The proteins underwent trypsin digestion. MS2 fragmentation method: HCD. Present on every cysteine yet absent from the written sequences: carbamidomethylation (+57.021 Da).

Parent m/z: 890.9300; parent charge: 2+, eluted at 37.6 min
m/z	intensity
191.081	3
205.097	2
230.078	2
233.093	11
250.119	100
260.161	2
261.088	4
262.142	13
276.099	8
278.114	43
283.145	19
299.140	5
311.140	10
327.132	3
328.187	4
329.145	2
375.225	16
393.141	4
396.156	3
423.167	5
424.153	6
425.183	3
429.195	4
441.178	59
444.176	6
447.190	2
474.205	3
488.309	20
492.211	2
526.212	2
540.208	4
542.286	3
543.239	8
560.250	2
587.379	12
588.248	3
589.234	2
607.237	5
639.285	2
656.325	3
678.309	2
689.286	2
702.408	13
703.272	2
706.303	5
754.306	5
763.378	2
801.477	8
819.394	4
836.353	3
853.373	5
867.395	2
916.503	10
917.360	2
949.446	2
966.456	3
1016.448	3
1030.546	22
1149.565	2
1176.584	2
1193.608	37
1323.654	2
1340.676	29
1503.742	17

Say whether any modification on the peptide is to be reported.
No, none.

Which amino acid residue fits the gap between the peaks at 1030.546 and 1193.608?
Difference 163.062, in line with tyrosine (Y) (residue mass 163.063).

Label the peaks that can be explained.
262.142,y2+
375.225,y3+
488.309,y4+
587.379,y5+
702.408,y6+
801.477,y7+
916.503,y8+
1030.546,y9+
1193.608,y10+
1340.676,y11+
1503.742,y12+
278.114,b2+
441.178,b3+
588.248,b4+
1176.584,y10-NH3+
1323.654,y11-NH3+
261.088,b2-NH3+
423.167,b3-H2O+
424.153,b3-NH3+
250.119,a2+
560.250,a4+
230.078,ND internal
283.145,YF-CO internal
299.140,YY-CO internal
311.140,YF internal
327.132,YY internal
328.187,DVI internal
329.145,NDV internal
393.141,YND internal
425.183,FYN internal
444.176,NDVD internal
474.205,YYF internal
492.211,YNDV internal
540.208,FYND internal

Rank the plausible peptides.
NYYFYNDVDVILDK [99%]

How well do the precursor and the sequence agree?
The calculated m/z is 890.9251, so the error is +5.5 ppm.

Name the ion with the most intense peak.
For m/z 250.119, the assignment is a2+: the first 2 residues (NY), charge 1+, minus CO.

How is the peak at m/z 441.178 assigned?
m/z 441.178 is identified as b3+, representing the first 3 residues (NYY), charge 1+.